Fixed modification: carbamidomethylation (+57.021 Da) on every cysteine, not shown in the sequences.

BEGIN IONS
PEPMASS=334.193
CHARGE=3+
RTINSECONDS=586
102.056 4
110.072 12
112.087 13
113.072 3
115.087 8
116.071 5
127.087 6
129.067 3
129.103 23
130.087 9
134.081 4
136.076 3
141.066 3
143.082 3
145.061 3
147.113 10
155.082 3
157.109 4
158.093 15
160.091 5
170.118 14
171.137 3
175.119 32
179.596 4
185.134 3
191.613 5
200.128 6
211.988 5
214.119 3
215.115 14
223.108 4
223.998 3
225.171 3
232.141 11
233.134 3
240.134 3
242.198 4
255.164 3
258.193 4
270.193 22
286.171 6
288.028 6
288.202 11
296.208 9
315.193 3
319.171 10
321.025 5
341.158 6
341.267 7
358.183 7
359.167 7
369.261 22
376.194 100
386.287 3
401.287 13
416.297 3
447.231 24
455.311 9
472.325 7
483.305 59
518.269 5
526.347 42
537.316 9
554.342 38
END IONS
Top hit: RLVNAAGSGR
Confidence in the match: firm
Competing matches: none
Mods: none; Elemental formula: C40H73N17O13; Calculated mass: 999.5574 Da; Backbone bonds with an ion: 8 of 9; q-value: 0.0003; Protein: Secretogranin-2 (SCG2, P13521); Organism: Homo sapiens; Neutral mass: 999.557 Da; Order not fixed by the main ion series: R1-L2
Assignments: 376.19 y4, 483.31 b4, 526.35 a5, 554.34 b5, 175.12 y1, 447.23 y5, 270.19 b2, 369.26 b3, 158.09 y1-NH3, 215.12 y2-NH3, 112.09 Imm-R-NH3, 232.14 y2, 319.17 y3, 537.32 b5-NH3, 455.31 a4, 115.09 AA-CO internal, 358.18 y4-H2O, 359.17 y4-NH3, 341.27 a3, 127.09 b2-NH3^2, 518.27 y6, 160.09 y3^2, 157.11 y1-H2O, 242.20 a2, 179.60 y4-H2O^2, 145.06 GS internal, 185.13 b3^2, 214.12 VN internal, 143.08 AA internal, 129.07 AG internal

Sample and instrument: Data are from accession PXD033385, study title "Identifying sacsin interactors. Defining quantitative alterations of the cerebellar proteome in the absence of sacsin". The study's record names Homo sapiens and Mus musculus. Sample details: strain: SH-SY5Y; material: SH-SY5Y cells differentiated into neurons; genotype: wild type; treatment: anti-sacsin immunoprecipitation; extract: sacsin immunoprecipitation eluate; method: Q Exactive HF. The sample was digested using trypsin. Fragmentation method: HCD.